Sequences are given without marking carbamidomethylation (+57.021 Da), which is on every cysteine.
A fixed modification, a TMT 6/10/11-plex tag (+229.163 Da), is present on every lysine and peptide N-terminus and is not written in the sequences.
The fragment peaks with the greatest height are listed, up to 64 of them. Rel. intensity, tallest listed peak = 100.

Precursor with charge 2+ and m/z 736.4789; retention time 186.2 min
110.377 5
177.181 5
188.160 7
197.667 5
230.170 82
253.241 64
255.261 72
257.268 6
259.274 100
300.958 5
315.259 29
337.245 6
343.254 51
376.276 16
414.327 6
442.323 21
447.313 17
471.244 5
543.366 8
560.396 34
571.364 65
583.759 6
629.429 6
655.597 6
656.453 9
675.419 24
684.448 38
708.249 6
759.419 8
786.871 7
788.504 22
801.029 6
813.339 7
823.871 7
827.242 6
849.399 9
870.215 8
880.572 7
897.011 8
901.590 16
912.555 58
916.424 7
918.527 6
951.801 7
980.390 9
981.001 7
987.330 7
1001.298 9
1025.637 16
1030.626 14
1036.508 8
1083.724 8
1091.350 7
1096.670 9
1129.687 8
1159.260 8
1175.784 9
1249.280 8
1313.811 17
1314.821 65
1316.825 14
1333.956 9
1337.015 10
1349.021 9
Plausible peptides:
1) LVEIIDLAK [99%]
Monoisotopic mass: 1470.9427 Da; From protein: Tripeptidyl-peptidase 2 (MGAL_10B047648, A0A8B6H8W7); Position in protein: 1094-1102; Taxon: Mytilus galloprovincialis; Residues the ladder does not order: none
Peaks accounted for: 230.170: whole tag; 571.364: b(3); 912.555: b(6); 343.254: b(1); 684.448: b(4); 560.396: y(3); 315.259: a(1); 675.419: y(4); 788.504: y(5); 442.323: b(2); 447.313: y(2); 376.276: y(1); 901.590: y(6); 1025.637: b(7); 1030.626: y(7); 1096.670: b(8); 656.453: a(4); 543.366: a(3); 1129.687: y(8); 414.327: a(2); 471.244: internal-EIID

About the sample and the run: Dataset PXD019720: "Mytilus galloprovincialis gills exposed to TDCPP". Sampled organism(s): Mytilus galloprovincialis. The sample: run type: fraction series; material: gills; mixed conditions: control, solvent control (acetone) and TDCPP 10 µg/L at 7 and 28 days; extract: high pH reversed-phase peptide fraction; fraction: fraction 5. Enzyme used for proteolysis: trypsin. Source instrument: LTQ Orbitrap Elite.